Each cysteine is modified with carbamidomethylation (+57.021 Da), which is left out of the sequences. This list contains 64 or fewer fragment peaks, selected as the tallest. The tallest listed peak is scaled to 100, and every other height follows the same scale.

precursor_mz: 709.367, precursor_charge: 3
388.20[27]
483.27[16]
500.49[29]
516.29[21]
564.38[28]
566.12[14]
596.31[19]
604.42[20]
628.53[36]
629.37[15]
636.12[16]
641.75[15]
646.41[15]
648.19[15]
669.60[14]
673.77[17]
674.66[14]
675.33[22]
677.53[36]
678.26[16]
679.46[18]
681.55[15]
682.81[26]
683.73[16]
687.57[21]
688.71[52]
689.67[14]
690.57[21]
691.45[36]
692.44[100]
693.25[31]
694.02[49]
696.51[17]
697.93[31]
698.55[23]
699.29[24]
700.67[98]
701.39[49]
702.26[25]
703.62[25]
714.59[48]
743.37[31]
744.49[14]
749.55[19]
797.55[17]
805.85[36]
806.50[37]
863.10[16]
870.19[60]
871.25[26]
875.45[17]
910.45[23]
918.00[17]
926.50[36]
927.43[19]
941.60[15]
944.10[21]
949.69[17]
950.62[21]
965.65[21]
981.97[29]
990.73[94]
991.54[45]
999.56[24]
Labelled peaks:
* 388.20 = y3 +LQK
* 516.29 = y4 +Q
* 743.37 = y6 +NL
* 999.56 = y8 +QQ
* 949.69 = y16++
* 564.38 = b10++
* 628.53 = b11++ +Q
* 692.44 = b12++ +Q
* 749.55 = b13++ +N
* 805.85 = b14++ +L
* 870.19 = b15++ +Q
* 926.50 = b16++ +L
* 990.73 = b17++ +Q
* 703.62 = precursor-H2O+++
* 744.49 = y6 13C
Proposed peptide: VEADRGQELEQQNLQLQK - secure, 99%
PTMs: none
Chemical formula: C88H148N28O33
Bonds covered: 9 of 17
Protein: Cingulin (CGN, A0A9L0SDD3)
Position in protein: 672-689
Protein's organism: Equus caballus
Observed mass: 2125.079 Da
Residues whose order the peaks leave open: V1-E2, A3-E10

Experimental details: Organism of origin: Equus caballus. Enzyme: trypsin. Instrument | Orbitrap Fusion. Fragment m/z values are accurate only to about 0.5.